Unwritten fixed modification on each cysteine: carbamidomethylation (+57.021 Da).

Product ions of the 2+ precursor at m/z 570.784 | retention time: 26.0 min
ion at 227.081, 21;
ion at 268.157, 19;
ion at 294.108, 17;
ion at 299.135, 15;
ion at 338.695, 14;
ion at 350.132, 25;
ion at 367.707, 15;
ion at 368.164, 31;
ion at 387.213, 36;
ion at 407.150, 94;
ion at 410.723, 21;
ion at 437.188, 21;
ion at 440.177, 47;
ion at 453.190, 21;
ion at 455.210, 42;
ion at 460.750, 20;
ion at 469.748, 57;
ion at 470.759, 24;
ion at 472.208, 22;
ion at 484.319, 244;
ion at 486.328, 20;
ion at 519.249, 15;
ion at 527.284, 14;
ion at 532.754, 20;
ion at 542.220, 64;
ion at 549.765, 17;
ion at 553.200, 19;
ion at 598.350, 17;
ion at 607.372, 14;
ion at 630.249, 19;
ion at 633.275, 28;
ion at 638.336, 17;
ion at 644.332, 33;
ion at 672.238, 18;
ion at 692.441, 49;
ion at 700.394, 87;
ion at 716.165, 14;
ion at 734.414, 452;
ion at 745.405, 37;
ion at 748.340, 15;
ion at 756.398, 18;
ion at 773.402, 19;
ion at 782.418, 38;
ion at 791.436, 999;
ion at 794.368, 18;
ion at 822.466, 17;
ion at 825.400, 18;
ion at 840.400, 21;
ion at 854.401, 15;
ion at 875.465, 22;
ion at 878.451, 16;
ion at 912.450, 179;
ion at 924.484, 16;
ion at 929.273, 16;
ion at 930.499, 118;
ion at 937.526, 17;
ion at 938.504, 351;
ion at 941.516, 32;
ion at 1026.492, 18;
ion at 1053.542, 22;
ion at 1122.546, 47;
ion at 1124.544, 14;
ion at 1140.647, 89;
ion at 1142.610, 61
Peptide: SDFGYSPVIR
Assignment confidence: very strong
Runners-up: none
Modifications: none
Calculated monoisotopic mass: 1139.5611 Da
Backbone bonds with an ion: 5 of 9
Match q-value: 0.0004
From protein: Vacuolar protein sorting-associated protein 17 (PDIGIT_LOCUS7819, A0A9W4UH22)
Protein positions: 239-248
Species: Periconia digitata
Specificity: one end was not made by the enzyme
Order not shown by the fragments: Y5-S6, P7-R10
Fragment assignments:
* 350.132 = b3
* 367.707 = y6(2+)
* 387.213 = y7-H2O(2+)
* 407.150 = b4
* 460.750 = y8-H2O(2+)
* 469.748 = y8(2+)
* 484.319 = y4
* 734.414 = y6
* 791.436 = y7
* 938.504 = y8
* 1053.542 = y9

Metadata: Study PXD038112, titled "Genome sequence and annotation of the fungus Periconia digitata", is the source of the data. Biological source: Periconia digitata. Experimental condition: strain: Y3 (CNCM I-4278); material: mycelium. Peptides were generated by digestion with trypsin. Spectrometer: timsTOF Pro.